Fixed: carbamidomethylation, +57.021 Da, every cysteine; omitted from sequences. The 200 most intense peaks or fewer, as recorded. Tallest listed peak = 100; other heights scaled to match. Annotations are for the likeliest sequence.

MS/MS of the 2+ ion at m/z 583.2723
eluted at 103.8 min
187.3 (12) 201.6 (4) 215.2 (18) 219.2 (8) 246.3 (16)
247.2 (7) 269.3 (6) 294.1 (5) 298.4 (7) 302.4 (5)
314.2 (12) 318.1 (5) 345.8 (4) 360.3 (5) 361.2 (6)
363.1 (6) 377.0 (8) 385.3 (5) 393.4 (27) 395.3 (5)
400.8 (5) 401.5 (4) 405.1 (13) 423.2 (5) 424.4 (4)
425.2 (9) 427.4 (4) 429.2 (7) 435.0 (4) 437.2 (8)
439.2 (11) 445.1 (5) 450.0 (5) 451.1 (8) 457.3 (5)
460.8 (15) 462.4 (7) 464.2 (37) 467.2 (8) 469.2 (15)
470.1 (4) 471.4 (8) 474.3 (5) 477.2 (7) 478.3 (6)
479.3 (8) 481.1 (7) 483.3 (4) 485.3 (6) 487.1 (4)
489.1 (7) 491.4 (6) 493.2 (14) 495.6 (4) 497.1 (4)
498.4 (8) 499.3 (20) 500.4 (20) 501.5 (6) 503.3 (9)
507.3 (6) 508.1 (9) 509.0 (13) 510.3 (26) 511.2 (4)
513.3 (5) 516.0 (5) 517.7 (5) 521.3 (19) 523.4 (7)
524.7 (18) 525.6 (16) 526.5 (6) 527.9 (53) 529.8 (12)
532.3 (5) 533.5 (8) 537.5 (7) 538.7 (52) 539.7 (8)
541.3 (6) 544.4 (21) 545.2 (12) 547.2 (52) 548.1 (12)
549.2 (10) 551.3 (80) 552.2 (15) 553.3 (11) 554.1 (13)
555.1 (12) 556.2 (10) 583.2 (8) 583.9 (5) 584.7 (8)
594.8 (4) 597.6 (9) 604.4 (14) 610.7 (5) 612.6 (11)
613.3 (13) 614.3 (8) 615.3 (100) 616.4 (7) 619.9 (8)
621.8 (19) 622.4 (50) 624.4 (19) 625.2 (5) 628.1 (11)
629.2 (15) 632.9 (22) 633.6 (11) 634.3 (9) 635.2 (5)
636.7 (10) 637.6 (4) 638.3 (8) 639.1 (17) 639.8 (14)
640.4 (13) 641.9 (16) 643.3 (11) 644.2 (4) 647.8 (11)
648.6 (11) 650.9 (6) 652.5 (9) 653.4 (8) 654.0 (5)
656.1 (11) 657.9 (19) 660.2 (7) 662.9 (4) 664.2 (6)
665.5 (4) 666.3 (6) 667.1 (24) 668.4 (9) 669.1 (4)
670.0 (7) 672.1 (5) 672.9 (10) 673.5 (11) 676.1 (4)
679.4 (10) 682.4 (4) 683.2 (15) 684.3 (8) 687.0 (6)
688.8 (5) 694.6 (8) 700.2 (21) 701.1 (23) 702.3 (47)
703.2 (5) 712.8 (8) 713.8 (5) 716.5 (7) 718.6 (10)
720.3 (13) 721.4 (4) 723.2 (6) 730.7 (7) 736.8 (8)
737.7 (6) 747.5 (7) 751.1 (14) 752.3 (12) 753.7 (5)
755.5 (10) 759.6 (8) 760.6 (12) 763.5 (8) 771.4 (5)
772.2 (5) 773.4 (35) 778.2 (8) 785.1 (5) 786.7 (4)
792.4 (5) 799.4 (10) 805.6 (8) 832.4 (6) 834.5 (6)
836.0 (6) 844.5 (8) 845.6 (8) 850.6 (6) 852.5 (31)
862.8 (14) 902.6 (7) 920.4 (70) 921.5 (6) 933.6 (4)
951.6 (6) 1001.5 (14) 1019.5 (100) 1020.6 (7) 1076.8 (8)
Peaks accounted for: 187.3 is a2, 215.2 is b2, 246.3 is y3, 314.2 is b3, 393.4 is y4, 429.2 is b4, 464.2 is y5, 544.4 is b5, 551.3 is y6, 552.2 is y6 iso1, 615.3 is b6, 616.4 is b6 iso1, 622.4 is y7, 702.3 is b7, 703.2 is b7 iso1, 773.4 is b8, 852.5 is y9, 920.4 is b9, 921.5 is b9 iso1, 1001.5 is b10-H2O, 1019.5 is b10, 1020.6 is b10 iso1
ID: DVVDDASAFVGA - 99%
PTMs: none
Calculated monoisotopic mass: 1164.5299 Da
Mass error: +0.1 ppm
Bond coverage: 9 of 11
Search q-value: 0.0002
Source protein: Putative coatomer subunit alpha (SPBPJ4664.04, Q96WV5)
Taxon: Schizosaccharomyces pombe

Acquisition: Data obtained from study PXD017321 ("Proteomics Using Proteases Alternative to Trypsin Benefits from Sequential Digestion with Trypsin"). Sample: Schizosaccharomyces pombe OY26. Sample conditions: strain: oy26; material: whole cell lysate; extract: in-gel digest with AspN. The protease used was Asp-N. Acquired on LTQ Orbitrap Elite with CID. Fragments were measured at unit resolution, so match them within 0.5 m/z.